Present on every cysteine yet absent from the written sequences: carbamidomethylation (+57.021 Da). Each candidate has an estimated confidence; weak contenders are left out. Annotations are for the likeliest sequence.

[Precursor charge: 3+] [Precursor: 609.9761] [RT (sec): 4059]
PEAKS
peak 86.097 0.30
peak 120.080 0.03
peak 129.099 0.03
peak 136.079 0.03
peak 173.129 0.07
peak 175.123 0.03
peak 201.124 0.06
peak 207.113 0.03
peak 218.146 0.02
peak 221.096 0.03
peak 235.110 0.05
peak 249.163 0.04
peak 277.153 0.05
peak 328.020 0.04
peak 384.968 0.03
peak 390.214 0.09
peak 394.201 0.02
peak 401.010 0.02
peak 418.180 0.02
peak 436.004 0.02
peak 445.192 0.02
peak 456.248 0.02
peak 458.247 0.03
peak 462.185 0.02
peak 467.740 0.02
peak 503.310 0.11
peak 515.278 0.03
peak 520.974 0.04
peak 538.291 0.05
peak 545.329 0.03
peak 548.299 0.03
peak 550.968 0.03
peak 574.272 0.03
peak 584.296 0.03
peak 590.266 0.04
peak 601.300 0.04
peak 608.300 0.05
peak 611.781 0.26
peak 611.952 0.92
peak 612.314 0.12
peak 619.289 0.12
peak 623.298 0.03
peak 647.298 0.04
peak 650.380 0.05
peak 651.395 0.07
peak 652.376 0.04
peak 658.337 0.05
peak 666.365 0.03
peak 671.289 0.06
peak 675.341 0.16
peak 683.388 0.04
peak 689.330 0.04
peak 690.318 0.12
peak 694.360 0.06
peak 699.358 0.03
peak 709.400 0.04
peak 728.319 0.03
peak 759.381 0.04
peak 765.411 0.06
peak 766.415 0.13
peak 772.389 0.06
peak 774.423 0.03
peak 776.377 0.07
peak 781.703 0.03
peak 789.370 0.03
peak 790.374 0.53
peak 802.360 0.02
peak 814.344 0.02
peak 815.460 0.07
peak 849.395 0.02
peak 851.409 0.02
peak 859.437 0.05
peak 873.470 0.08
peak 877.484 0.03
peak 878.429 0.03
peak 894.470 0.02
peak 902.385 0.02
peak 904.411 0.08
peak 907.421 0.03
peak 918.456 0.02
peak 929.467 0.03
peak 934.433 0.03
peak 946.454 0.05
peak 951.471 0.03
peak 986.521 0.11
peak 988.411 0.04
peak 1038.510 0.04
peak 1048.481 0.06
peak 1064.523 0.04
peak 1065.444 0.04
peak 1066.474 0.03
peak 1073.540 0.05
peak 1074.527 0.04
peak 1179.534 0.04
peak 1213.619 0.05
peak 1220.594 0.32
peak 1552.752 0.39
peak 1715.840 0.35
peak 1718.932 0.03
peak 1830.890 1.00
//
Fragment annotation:
218.146 y2 +AK
503.310 y5 +ATL
650.380 y6 +F
765.411 y7 +D
894.470 y8 +E
951.471 y9 +G
1038.510 y10 +S
776.377 y14 2+
277.153 b2 +IY
467.740 b8 2+
201.124 y2-NH3
934.433 y9-NH3
849.395 y15-NH3 2+
772.389 b6-H2O
859.437 b7-H2O
690.318 b12-NH3 2+
249.163 a2
86.097 imm(L/I)
120.080 imm(F)
136.079 imm(Y)
Best hit: IYDRIESGEDFATLAK, 90%
Mods: none
Elemental formula: C81H126N20O28
Precursor error: +0.8 ppm
Bond coverage: 8 of 15
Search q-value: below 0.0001
Observed mass: 1826.906 Da

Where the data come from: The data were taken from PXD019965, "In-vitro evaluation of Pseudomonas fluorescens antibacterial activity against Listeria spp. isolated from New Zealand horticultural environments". The biological source of the sample is Pseudomonas fluorescens. Experimental condition: material: cells; medium: BHI broth; time: 24 h growth; extract: whole-cell lysate, tryptic digest. The protease here was trypsin. Spectra were acquired on TripleTOF 6600.